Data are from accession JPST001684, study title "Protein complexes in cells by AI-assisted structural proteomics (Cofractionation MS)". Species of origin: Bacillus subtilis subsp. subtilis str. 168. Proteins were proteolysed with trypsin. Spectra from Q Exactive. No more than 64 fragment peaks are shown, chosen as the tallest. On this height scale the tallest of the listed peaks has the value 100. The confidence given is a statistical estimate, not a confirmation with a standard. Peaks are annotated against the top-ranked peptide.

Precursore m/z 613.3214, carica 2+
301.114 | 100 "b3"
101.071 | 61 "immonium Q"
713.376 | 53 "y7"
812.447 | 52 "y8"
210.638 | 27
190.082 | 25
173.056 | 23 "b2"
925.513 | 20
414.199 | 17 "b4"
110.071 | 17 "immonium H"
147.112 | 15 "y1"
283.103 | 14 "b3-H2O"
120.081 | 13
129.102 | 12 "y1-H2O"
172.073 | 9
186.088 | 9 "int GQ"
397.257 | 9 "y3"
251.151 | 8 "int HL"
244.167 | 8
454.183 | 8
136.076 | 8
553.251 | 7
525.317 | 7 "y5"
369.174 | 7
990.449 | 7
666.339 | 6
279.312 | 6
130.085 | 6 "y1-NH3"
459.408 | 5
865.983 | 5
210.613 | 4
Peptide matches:
1. DGQIVGMGAHLK (confidence 99%)
Formula: C52H88N16O16S
Calculated monoisotopic mass: 1224.6285 Da
Mass error: -0.2 ppm
Intensity explained: 71%
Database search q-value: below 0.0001
Source protein: Riboflavin biosynthesis protein RibD (ribD, P17618)
Position in protein: 33-44
Taxon: Bacillus subtilis
Measured neutral mass: 1224.628 Da
Stretches of unproven order: D1-G2, G6-M7, G8-A9, H10-L11